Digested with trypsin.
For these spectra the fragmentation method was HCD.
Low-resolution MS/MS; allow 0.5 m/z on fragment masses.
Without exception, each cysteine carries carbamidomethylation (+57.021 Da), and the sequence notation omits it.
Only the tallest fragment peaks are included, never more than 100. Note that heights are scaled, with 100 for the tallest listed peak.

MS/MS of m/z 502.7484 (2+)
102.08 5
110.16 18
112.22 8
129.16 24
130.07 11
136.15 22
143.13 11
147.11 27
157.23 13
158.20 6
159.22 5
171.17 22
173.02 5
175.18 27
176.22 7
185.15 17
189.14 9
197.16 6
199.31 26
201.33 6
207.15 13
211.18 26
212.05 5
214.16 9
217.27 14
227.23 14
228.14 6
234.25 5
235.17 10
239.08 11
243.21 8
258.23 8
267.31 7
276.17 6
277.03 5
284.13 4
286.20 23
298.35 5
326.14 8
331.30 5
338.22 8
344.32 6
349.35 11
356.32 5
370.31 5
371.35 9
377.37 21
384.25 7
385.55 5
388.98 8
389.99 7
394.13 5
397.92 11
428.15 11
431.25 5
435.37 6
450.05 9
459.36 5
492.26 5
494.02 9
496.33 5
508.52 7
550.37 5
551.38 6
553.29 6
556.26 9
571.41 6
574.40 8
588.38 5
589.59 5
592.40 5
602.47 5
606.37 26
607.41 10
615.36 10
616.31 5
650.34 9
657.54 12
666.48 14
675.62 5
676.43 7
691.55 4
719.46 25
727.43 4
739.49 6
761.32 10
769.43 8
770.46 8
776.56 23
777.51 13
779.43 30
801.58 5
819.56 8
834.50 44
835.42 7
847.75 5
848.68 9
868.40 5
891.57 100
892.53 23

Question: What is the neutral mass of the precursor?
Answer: Using (m/z − 1.00728) × 2, the mass is 1003.482 Da.

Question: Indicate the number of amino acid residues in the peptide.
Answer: It contains 9 residues.

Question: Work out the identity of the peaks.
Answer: 147.11 y1, 276.17 y2, 377.37 y3, 492.26 y4, 606.37 y5, 719.46 y6, 834.50 y7, 891.57 y8, 171.17 b2, 286.20 b3, 129.16 y1-H2O, 588.38 y5-H2O, 496.33 b5-NH3, 143.13 a2, 371.35 a4, 258.23 a3 or y2-H2O, 494.02 precursor-H2O^2+, 607.41 y5 iso1, 835.42 y7 iso1, 892.53 y8 iso1

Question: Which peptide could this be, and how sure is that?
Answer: LGDLNDTEK - 0.99

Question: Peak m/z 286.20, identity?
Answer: The ion observed at m/z 286.20 is b3. It represents the first 3 residues (LGD), charge 1+.

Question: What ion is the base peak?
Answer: Assignment for m/z 891.57: y8, i.e. the last 8 residues (GDLNDTEK), charge 1+.

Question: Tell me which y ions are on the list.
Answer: y1, y2, y3, y4, y5, y6, y7 and y8.